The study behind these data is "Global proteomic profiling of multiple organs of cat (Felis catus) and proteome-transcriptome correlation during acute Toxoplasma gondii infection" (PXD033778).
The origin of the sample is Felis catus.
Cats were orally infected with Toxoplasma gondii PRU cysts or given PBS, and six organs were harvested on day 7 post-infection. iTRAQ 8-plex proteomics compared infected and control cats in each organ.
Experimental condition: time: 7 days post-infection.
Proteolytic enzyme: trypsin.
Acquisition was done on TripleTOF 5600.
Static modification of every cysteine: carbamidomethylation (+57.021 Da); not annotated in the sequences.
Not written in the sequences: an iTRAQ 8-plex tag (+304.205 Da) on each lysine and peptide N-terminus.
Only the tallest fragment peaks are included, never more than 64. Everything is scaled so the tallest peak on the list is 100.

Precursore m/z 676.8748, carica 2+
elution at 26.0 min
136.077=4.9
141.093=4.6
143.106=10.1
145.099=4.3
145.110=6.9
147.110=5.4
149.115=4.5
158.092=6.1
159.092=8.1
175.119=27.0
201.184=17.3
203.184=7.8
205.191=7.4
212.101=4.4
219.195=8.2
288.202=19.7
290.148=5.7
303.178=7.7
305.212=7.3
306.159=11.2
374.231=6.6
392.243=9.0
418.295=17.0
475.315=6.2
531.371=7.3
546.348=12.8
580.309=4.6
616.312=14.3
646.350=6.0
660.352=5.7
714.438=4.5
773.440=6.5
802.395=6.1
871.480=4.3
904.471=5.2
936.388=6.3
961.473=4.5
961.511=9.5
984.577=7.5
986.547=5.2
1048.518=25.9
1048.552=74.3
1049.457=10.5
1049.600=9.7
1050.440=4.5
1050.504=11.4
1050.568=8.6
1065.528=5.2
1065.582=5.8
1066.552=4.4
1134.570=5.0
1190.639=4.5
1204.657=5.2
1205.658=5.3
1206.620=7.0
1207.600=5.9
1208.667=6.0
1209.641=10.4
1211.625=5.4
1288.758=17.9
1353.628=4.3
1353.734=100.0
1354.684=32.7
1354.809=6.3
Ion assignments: [(175.119, "y1"), (288.202, "y2"), (580.309, "y4"), (904.471, "y7"), (961.511, "y8"), (392.243, "b1"), (660.352, "b4"), (773.440, "b5"), (158.092, "y1-NH3"), (1048.518, "b7-NH3"), (136.077, "imm Y"), (305.212, "intact tag")]
Call: SGPNIYELR [0.99]
Calculated monoisotopic mass: 1351.7403 Da
Matched intensity: 19%
Bonds covered: 6 of 8
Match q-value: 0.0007
Source protein: NIPSNAP domain-containing protein (NIPSNAP2, A0ABI7XNY6)
Residues: 182-190
Stretches of unproven order: P3-N4, Y6-E7